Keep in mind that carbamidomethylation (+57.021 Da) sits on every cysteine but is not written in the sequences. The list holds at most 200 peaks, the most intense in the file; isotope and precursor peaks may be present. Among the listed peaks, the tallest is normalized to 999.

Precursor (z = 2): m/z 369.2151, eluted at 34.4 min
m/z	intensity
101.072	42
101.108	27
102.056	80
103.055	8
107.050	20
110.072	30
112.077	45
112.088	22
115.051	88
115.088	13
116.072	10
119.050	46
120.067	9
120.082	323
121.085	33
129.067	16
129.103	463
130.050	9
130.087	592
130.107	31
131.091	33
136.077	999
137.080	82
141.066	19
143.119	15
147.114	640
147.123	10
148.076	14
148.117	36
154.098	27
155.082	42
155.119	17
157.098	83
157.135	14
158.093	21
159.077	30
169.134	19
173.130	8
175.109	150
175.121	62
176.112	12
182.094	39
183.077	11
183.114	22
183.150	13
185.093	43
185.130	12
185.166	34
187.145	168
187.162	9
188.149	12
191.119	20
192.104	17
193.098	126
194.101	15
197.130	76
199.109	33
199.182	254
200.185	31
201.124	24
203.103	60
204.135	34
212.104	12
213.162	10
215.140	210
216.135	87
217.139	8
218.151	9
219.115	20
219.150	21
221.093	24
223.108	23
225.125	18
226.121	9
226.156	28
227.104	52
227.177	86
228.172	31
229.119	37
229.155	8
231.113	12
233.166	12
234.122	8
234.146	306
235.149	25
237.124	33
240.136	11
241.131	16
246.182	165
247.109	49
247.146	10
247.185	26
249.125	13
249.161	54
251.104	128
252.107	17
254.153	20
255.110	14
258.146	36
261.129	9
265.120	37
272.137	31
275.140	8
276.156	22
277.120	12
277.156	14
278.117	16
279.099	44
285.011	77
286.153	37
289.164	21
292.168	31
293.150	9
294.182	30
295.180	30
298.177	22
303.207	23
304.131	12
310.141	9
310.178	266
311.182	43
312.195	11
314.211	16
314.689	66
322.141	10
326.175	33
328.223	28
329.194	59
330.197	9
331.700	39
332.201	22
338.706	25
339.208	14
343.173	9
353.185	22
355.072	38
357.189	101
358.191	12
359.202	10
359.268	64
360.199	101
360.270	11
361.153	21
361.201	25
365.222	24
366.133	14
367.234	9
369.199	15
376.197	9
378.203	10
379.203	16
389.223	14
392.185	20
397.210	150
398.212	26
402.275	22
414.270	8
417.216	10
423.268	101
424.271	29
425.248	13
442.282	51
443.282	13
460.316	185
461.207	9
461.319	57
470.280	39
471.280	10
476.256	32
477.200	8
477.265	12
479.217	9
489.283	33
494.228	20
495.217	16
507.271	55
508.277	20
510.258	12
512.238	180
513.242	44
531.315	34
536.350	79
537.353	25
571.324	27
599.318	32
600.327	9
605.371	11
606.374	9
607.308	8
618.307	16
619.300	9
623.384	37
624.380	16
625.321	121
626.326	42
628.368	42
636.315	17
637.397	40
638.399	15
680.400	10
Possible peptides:
#1 GGYTLVK (high)
Elemental formula: C34H56N8O10; Theoretical neutral mass: 736.4119 Da; Mass error: +5.0 ppm; Intensity explained: 36%; Neutral mass: 736.416 Da
Assigned peaks:
101.108,immonium K
115.051,b2
129.103,y1-H2O
130.087,y1-NH3
130.107,y1-H2O M+1
131.091,y1-NH3 M+1
136.077,immonium Y
137.080,immonium Y M+1
147.114,y1
148.117,y1 M+1
228.172,y2-H2O
229.155,y2-NH3
246.182,y2
247.185,y2 M+1
278.117,b3
304.131,internal GYT-H2O
312.195,y5^2
314.211,internal TLV
322.141,internal GYT
331.700,y6-H2O^2
332.201,y6-H2O^2 M+1
359.268,y3
360.270,y3 M+1
361.153,b4-H2O
378.203,internal YTL
460.316,y4
461.319,y4 M+1
605.371,y5-H2O
606.374,y5-H2O M+1
623.384,y5
680.400,y6

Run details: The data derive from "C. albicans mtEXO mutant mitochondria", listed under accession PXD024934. Sampled organism(s): Candida albicans. Sample details: material: isolated mitochondria; extract: FASP trypsin digest. Proteolysis: trypsin. Fragmentation by HCD; spectra measured on LTQ Orbitrap Elite.